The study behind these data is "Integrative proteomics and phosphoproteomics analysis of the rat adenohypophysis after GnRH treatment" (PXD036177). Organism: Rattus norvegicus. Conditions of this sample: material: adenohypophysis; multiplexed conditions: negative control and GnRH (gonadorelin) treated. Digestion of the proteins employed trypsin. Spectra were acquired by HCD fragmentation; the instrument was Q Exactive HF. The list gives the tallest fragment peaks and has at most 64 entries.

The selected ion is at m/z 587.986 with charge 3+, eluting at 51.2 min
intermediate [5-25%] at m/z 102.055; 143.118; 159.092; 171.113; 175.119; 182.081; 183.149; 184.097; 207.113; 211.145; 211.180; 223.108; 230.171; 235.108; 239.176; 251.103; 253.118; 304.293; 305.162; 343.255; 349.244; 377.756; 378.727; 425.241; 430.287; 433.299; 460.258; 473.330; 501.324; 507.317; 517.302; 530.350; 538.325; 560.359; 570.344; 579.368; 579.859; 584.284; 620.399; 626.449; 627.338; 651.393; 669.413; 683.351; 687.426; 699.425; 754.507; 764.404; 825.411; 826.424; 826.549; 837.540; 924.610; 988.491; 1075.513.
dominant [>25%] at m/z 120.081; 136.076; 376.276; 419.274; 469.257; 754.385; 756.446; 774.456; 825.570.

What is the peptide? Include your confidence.
(tmt)-SLASVSYAAVDFFR
Certainty: 99%

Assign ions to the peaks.
- 175.12: y1+
- 469.26: y3+
- 584.28: y4+
- 683.35: y5+
- 754.39: y6+
- 988.49: y8+
- 1075.51: y9+
- 430.29: b2+
- 501.32: b3+
- 687.43: b5+
- 774.46: b6+
- 305.16: y2-NH3+
- 570.34: b4-H2O+
- 669.41: b5-H2O+
- 756.45: b6-H2O+
- 473.33: a3+
- 143.12: internal AV-CO
- 171.11: internal AV
- 207.11: internal YA-CO
- 223.11: internal SY-CO
- 235.11: internal YA
- 251.10: internal SY
- 120.08: imm(F)
- 136.08: imm(Y)
- 230.17: cleaved tag

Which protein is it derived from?
RNA helicase (Ddx50, D3ZG48), residues 530 to 543; number of other genes with the same peptide: 1.

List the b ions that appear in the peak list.
b2, b3, b5 and b6.

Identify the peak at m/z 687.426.
The peak at m/z 687.426 comes from b5+, that is, the first 5 residues (SLASV), charge 1+.